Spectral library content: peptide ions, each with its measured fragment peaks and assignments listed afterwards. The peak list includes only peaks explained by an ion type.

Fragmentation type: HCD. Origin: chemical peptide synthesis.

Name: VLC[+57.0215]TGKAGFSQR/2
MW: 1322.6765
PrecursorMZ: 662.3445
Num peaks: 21
133.04 11 immonium C(cam)
175.12 6 y1
185.16 22 a2
213.16 12 b2
373.19 21 b3
390.21 6 y3
447.20 5 internal-C[+57.0215]TGK
531.26 5 b5
547.76 9 y10-NH3^2
556.27 100 y10^2
594.29 25 y5
612.81 41 y11^2
653.34 25 parent-H2O^2
653.83 31 parent-NH3^2
665.34 39 y6
730.39 10 b7
793.43 12 y7
850.45 28 y8
934.49 4 b9
951.50 37 y9
1111.53 28 y10
Posterior probability: 0.99

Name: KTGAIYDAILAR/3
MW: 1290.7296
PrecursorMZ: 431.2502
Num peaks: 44
136.08 62 immonium Y
157.13 9 internal-AI-CO
158.09 4 y1-NH3
159.08 4 internal-TG
175.12 27 y1
180.12 2 y3^2
185.13 7 internal-AI
187.07 2 internal-DA
199.18 3 internal-IL-CO
227.18 2 internal-IL
229.13 10 y2-NH3
230.11 6 internal-TGA
230.15 2 b2
236.67 2 y4^2
242.15 3 internal-GAI
246.16 25 y2
251.10 2 internal-YD-CO
279.10 14 internal-YD
298.21 2 internal-AIL
300.16 4 internal-DAI
330.21 2 a4
340.20 2 b4-H2O
342.21 7 y3-NH3
343.20 5 internal-TGAI
350.13 3 internal-YDA
358.21 11 b4
359.24 100 y3
392.18 2 internal-IYD
443.30 13 a5
453.28 6 b5-H2O
471.29 42 b5
472.33 43 y4
543.36 34 y5
606.36 2 a6
616.35 1 b6-H2O
634.36 8 b6
640.38 1 y6-H2O
658.39 28 y6
731.37 2 b7-H2O
749.38 21 b7
792.42 2 a8
802.41 2 b8-H2O
820.42 11 b8
933.51 2 b9
Posterior probability: 0.99

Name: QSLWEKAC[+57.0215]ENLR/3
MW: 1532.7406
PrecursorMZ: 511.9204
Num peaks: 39
133.04 4 immonium C(cam)
159.09 61 immonium W
175.12 22 y1
188.10 5 a2
198.09 18 b2-H2O
199.07 6 b2-NH3
216.10 9 b2
228.13 3 internal-NL
232.07 4 internal-AC[+57.0215]
266.15 4 y4^2
272.18 8 internal-LW-CO
288.14 5 internal-WE-CO
288.20 7 y2
300.17 7 internal-LW
311.17 19 b3-H2O
316.13 8 internal-WE
329.18 6 b3
346.16 4 y5^2
385.22 4 y3-NH3
402.25 21 y3
413.22 6 b7-H2O^2
437.22 7 y7-NH3^2
445.73 28 y7^2
497.25 9 b4-H2O
498.24 8 b4-NH3
501.24 19 y8-H2O^2
505.92 8 parent-H2O^3
506.25 9 parent-H2O^3+i
510.25 10 y8^2
515.26 5 b4
531.29 27 y4
603.29 15 y9^2
626.29 13 b5-H2O
659.83 3 y10^2
674.30 5 y5-NH3
691.32 61 y5
762.36 100 y6
890.45 33 y7
1019.49 19 y8
Posterior probability: 0.99

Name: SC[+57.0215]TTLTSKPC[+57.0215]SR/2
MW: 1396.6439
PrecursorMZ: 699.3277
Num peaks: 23
175.12 13 y1
220.07 7 a2
248.07 36 b2
331.10 8 b3-H2O
349.12 9 b3
418.21 8 y7^2
432.15 34 b4-H2O
502.21 7 y4-NH3
519.23 84 y4
525.27 19 y9^2
545.23 10 b5-H2O
566.80 7 y10-H2O^2
575.80 26 y10^2
647.33 18 y5
655.81 9 y11^2
656.31 10 y11^2+i
690.33 29 parent-H2O^2
734.36 54 y6
818.38 9 y7-NH3
835.41 100 y7
948.49 47 y8
1049.54 42 y9
1150.58 33 y10
Posterior probability: 0.99

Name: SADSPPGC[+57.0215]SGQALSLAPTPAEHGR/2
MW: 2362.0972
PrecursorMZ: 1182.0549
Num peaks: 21
175.12 5 y1
232.14 11 y2
361.14 5 b4
369.20 9 y3
666.33 17 y6
772.29 6 b8
864.43 43 y8
935.48 29 y9
1001.99 63 y20^2
1045.51 100 y21^2
1048.55 8 y10
1103.02 7 y22^2
1135.60 14 y11
1173.06 52 parent-H2O^2
1173.55 84 parent-NH3^2
1228.55 7 b13
1248.66 7 y12
1315.58 6 b14
1411.62 6 b15-NH3
1428.65 7 b15
1499.67 20 b16
Posterior probability: 0.99

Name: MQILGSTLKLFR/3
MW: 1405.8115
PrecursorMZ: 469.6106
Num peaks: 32
175.12 3 y1
199.18 13 internal-IL-CO
214.16 5 internal-QI-CO
227.18 6 internal-IL
232.11 3 a2
242.15 4 internal-QI
243.08 10 b2-NH3
260.11 42 b2
284.20 1 internal-ILG
322.19 4 y2
345.55 1 y9^3
373.19 6 b3
389.26 3 y6^2
432.77 4 y7^2
435.27 7 y3
452.27 2 y8-H2O^2
461.28 37 y8^2
463.94 8 parent-NH3^3
508.82 3 y9-H2O^2
517.82 73 y9^2
563.37 10 y4
565.36 4 y10-H2O^2
565.85 1 y10-NH3^2
574.36 100 y10^2
629.39 14 y11-H2O^2
629.88 55 y11-NH3^2
638.39 21 y11^2
676.45 5 y5
777.50 5 y6
864.53 4 y7
921.55 28 y8
1034.63 9 y9
Posterior probability: 0.99